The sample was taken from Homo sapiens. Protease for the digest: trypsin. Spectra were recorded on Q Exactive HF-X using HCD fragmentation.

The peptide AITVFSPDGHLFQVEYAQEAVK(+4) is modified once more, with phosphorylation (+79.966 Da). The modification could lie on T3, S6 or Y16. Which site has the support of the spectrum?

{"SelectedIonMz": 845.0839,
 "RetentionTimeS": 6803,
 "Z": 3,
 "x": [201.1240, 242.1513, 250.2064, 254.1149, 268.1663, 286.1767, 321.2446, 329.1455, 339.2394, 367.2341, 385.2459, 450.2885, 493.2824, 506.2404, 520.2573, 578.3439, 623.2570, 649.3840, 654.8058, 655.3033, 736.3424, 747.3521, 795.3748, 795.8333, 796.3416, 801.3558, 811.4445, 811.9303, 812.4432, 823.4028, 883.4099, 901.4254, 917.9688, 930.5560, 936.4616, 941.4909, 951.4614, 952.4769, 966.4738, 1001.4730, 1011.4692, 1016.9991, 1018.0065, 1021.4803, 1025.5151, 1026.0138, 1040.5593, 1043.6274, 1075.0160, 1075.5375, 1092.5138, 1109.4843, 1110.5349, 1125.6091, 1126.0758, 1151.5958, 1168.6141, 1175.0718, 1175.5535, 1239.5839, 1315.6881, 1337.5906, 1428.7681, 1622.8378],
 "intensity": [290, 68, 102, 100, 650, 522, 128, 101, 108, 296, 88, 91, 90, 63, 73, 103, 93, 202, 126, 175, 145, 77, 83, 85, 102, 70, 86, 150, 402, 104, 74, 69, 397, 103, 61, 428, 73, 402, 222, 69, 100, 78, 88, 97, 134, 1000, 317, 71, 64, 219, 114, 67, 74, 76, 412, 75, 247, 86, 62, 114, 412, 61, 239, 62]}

The location is S6: AITVFS(ph)PDGHLFQVEYAQEAVK(+4). The ion evidence from b3 at 286.1767, b4 at 385.2459 and y17++ at 1001.4730 matches a modified S6 and not a modification on T3. For y7 at 812.4432, y8 at 941.4909 and y11 at 1315.6881, S6 gives a match and placement on Y16 gives none.

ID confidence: 99%
Assigned peaks: {"int. TV": 201.1240, "y2": 250.2064, "b3-H2O": 268.1663, "b3": 286.1767, "y3": 321.2446, "int. AQE": 329.1455, "b4-H2O": 367.2341, "b4": 385.2459, "y4": 450.2885, "int. PDGHL": 520.2573, "y5": 578.3439, "y6": 649.3840, "b13++": 747.3521, "y14++": 811.9303, "y7": 812.4432, "y16++": 917.9688, "y8": 941.4909, "y17-H3PO4++": 952.4769, "y17++": 1001.4730, "y18-H3PO4++": 1026.0138, "y9": 1040.5593, "y18++": 1075.0160, "y19-H3PO4++": 1075.5375, "y20-H3PO4++": 1126.0758, "y10-NH3": 1151.5958, "y10": 1168.6141, "y20++": 1175.0718, "y11": 1315.6881, "y12": 1428.7681, "y14": 1622.8378}